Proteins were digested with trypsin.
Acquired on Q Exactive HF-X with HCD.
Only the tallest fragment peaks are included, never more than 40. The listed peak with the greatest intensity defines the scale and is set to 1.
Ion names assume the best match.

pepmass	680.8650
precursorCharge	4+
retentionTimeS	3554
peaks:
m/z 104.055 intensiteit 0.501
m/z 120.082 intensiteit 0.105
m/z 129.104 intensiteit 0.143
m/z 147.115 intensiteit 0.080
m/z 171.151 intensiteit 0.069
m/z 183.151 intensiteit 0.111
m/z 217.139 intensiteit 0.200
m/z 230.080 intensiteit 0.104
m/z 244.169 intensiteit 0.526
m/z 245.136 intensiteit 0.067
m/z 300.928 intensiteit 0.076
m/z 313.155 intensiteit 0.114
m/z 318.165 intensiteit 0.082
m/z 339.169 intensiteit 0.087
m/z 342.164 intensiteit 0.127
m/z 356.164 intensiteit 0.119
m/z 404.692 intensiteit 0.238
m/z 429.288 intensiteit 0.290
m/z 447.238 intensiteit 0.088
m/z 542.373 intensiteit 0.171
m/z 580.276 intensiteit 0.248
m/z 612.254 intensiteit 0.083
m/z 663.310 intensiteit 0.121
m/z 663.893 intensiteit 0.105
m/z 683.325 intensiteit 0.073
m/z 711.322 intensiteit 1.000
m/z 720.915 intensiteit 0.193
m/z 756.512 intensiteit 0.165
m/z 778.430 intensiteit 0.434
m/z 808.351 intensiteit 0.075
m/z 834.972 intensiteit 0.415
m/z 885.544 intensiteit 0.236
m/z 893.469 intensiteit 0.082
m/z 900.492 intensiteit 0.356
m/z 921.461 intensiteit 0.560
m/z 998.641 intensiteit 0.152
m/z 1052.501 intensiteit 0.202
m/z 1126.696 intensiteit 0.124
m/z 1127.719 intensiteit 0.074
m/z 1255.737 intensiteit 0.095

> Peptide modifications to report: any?
No, none.

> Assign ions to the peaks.
147.12 [y1 +K], 244.17 [y2 +P], 429.29 [y4 +GK], 542.37 [y5 +L], 756.51 [y7 +TL], 885.54 [y8 +E], 998.64 [y9 +L], 1126.70 [y10 +Q], 1255.74 [y11 +E], 663.89 [y12^2 +A], 720.92 [y13^2 +N], 778.43 [y14^2 +D], 834.97 [y15^2 +L], 900.49 [y16^2 +M], 580.28 [b5], 711.32 [b6 +M], 356.16 [b6^2], 404.69 [b7^2 +P], 921.46 [b8 +I], 1052.50 [b9 +M], 129.10 [y1-H2O], 447.24 [b4-H2O], 171.15 [a2], 683.33 [a6], 893.47 [a8], 217.14 [internal IM-CO], 230.08 [internal DN], 245.14 [internal IM], 104.06 [Imm-M]

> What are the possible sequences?
VVEHDMPIMLDNAEQLETLLGKPK
ID confidence: almost certain, 99%